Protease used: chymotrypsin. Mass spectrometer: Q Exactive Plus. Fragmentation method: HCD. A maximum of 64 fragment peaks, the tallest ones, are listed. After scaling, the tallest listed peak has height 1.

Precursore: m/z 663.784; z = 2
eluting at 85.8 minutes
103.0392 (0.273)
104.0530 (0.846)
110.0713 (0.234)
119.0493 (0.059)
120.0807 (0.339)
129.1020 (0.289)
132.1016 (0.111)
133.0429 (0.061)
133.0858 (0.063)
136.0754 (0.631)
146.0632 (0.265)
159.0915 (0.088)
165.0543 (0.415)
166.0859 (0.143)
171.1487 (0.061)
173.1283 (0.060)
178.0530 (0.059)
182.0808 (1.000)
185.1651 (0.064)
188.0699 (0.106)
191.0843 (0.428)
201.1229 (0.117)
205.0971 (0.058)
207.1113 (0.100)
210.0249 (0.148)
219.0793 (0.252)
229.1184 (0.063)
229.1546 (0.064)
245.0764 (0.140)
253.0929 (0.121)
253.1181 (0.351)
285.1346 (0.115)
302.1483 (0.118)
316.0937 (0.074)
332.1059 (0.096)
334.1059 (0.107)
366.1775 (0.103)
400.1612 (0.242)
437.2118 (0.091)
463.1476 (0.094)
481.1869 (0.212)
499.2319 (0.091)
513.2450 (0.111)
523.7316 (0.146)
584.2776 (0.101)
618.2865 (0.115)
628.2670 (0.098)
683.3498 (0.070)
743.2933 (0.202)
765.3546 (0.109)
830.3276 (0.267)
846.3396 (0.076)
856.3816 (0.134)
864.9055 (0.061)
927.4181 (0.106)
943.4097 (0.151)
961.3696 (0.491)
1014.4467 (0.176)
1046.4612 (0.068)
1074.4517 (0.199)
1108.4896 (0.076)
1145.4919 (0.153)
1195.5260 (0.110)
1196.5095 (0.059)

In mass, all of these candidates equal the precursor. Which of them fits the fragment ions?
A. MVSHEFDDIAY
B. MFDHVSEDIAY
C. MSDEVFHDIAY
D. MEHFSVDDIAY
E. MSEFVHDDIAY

MSDEVFHDIAY, candidate C. A count of matched b and y ions gives 8 for A, 8 for B, 14 for C, 8 for D and 10 for E.

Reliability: 99%
Assigned peaks:
mz,ion
104.0530,M immonium
110.0713,H immonium
120.0807,F immonium
136.0754,Y immonium
182.0808,y1
191.0843,a2
201.1229,int. EV-CO
219.0793,b2
229.1184,int. EV
245.0764,int. DE
253.0929,int. HD
253.1181,y2
285.1346,int. FH
316.0937,b3-H2O
332.1059,int. SDE
334.1059,b3
366.1775,int. HDI
400.1612,int. FHD
437.2118,int. HDIA
463.1476,b4
481.1869,b8^2
499.2319,int. VFHD
513.2450,int. EVFH
618.2865,y5
765.3546,y6
846.3396,b7
961.3696,b8
1046.4612,a9
1074.4517,b9
1108.4896,y9
1145.4919,b10
1195.5260,y10